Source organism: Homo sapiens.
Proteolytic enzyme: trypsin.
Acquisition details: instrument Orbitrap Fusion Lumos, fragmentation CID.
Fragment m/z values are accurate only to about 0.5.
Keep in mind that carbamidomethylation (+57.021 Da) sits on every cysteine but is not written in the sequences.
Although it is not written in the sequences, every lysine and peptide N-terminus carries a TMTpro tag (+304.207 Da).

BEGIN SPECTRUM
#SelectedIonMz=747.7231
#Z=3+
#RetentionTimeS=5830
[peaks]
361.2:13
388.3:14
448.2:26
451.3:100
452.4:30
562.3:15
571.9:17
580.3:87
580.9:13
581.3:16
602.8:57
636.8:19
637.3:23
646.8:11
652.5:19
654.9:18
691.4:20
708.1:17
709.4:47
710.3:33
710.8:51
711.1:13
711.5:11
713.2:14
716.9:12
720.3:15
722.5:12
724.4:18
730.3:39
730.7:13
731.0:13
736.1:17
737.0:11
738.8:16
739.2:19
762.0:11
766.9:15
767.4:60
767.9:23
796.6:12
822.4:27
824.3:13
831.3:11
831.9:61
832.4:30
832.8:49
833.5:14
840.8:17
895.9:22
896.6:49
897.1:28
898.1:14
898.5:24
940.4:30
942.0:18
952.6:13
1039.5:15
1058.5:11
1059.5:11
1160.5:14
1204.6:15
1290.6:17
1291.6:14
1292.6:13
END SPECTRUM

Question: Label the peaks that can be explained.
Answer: {"y1 +K": 451.3, "y2 +E": 580.3, "y3 +E": 709.4, "y4 +L": 822.4, "b6": 1058.5, "b8 +TM": 1290.6, "b9^2+ +E": 710.8, "b10^2+ +L": 766.9, "b11^2+ +E": 831.9, "b12^2+ +E": 895.9, "y2-18": 562.3, "y3-18": 691.4, "b8-18^2+": 636.8, "y1 isotope": 452.4, "b8 isotope": 1291.6}

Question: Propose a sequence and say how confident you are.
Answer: {"NYFSELTMELEEK": 0.99}

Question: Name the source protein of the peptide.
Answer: Microtubule-actin cross-linking factor 1, isoforms 1/2/3/4/5 (MACF1, Q9UPN3), residues 720 to 732.

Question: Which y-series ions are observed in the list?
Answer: y1, y2, y3 and y4.

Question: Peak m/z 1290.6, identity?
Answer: m/z 1290.6: b8, the first 8 residues (NYFSELTM), charge 1+.